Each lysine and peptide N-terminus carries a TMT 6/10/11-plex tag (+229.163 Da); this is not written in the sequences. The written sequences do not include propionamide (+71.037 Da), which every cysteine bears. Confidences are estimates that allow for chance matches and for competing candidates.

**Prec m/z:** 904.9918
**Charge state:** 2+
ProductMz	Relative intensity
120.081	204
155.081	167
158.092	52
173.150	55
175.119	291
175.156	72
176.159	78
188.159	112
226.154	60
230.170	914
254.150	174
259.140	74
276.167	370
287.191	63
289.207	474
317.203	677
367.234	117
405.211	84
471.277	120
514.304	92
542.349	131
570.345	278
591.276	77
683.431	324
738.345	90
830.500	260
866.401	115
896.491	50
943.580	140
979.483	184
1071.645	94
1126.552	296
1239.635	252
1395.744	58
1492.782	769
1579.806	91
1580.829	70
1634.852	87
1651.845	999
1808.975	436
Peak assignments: 120.081 (immonium F), 155.081 (internal PG), 158.092 (y(1)-NH3+), 175.119 (y(1)+), 230.170 (cleaved tag), 254.150 (internal PGV), 259.140 (y(2)-NH3+), 276.167 (y(2)+), 289.207 (a(1)+), 317.203 (b(1)+), 367.234 (internal PGVL), 405.211 (y(3)+), 471.277 (b(3)+), 514.304 (internal PGVLF), 542.349 (a(4)+), 570.345 (b(4)+), 591.276 (y(5)+), 683.431 (b(5)+), 738.345 (y(6)+), 830.500 (b(6)+), 866.401 (y(7)+), 896.491 (precursor-NH3++), 943.580 (b(7)+), 979.483 (y(8)+), 1071.645 (b(8)+), 1126.552 (y(9)+), 1239.635 (y(10)+), 1395.744 (y(12)+), 1492.782 (y(13)+), 1634.852 (b(13)+), 1808.975 (precursor+)
Top hit: SPGVLFLQFGEETR
Certainty: high, 99%
Modifications: only the fixed ones | Precursor error: +1.1 ppm | Cleavages seen: 12 of 13 | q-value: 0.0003 | Source protein: SRC kinase signaling inhibitor 1 (Srcin1, Q9QWI6)

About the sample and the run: Organism(s): Mus musculus. Myelin purified from brain by sucrose gradient; acetone precipitation, DTT reduction, acrylamide alkylation, trypsin digestion, TMTsixplex labelling, OFFGEL fractionation (12 fractions), StageTip desalting; Easy-nLC C18 60 min gradient, Orbitrap Velos HCD top10. Digest: trypsin. The instrument used was LTQ Orbitrap Velos. Processing: isotope clusters collapsed and converted to charge 1; other peaks left as measured.